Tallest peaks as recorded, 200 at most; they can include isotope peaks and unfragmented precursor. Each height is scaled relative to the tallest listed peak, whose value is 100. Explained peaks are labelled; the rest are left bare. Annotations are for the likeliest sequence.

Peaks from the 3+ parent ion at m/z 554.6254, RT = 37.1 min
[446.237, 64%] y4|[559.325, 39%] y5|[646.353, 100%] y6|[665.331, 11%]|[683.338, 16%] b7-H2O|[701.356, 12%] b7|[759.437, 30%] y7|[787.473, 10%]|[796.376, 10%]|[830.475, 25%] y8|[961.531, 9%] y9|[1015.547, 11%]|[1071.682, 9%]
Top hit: EAVQTATMALSLAEAR
How sure: good, 90%
Next best: n/a
Mods: none
Elemental formula: C69H120N20O25S
Monoisotopic mass: 1660.8454 Da
Bonds covered: 6 of 15
Precursor neutral mass: 1660.854 Da
Order taken from the database: E1-T7, A13-R16

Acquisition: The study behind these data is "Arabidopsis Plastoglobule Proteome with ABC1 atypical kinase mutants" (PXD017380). Biological source: Arabidopsis thaliana. Sample conditions: strain: Col-0; time: 2.5 weeks growth; medium: soil, 16 hour photoperiod. The sample was digested using trypsin. The data come from Q Exactive.